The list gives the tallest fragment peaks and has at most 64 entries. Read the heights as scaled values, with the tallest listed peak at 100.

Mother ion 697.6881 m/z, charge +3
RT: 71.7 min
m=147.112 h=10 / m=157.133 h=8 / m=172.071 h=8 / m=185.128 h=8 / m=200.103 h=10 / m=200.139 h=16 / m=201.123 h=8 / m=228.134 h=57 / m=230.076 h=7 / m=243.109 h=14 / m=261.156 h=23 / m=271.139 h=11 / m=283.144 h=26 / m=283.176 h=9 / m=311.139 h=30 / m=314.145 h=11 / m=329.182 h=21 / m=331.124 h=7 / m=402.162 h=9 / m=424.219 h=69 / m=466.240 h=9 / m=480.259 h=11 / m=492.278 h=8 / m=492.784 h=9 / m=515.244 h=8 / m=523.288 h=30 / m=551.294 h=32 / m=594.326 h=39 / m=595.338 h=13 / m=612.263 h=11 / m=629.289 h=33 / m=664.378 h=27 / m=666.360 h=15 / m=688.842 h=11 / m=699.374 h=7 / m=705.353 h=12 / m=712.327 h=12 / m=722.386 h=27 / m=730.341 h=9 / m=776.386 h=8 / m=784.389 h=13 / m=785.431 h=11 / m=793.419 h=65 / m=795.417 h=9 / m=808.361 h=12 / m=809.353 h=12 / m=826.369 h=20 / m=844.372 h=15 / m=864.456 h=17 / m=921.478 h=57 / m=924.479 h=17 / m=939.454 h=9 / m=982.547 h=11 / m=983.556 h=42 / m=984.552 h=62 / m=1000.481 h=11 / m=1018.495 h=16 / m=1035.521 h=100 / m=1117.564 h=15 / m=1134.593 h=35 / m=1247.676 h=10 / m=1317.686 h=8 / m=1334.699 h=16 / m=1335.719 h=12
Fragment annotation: 1035.521 (y10); 424.219 (y3); 793.419 (y7); 228.134 (b2); 921.478 (y9); 594.326 (y5); 1134.593 (y11); 629.289 (b6); 523.288 (y4); 722.386 (y6); 261.156 (y2); 329.182 (b3); 826.369 (b8-H2O); 864.456 (y8); 1334.699 (y13); 1018.495 (y10-NH3); 200.139 (a2); 844.372 (b8); 1117.564 (y11-NH3); 243.109 (internal-NGA); 705.353 (y6-NH3); 271.139 (internal-VNG); 612.263 (b6-NH3); 314.145 (internal-NAQ); 200.103 (internal-AQ); 147.112 (y1); 1247.676 (y12); 402.162 (internal-TDNA); 939.454 (b9-H2O); 172.071 (internal-NG); 1317.686 (y13-NH3); 201.123 (internal-SL); 230.076 (internal-DN); 331.124 (internal-TDN)
Putative IDs:
- (carb)-ALTDNAQSLVNGAAQAVYNK 70%
Precursor neutral mass: 2090.042 Da

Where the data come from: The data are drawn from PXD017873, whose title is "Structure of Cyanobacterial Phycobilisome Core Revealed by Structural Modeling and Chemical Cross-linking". The sample was sourced from Synechocystis sp. PCC 6803 substr. GT-S. The study aims to model the structure of the cyanobacterial phycobilisome core and its coupling to the photosystems. Isolated phycobilisome core preparations were cross-linked with an isotope-coded cross-linker, and the cross-links were identified by mass spectrometry. The cross-link restraints were combined with homology modeling. Recorded for this sample: treatment: BS3 chemical cross-linking. Proteolytic enzyme: trypsin. Measured on Q Exactive HF.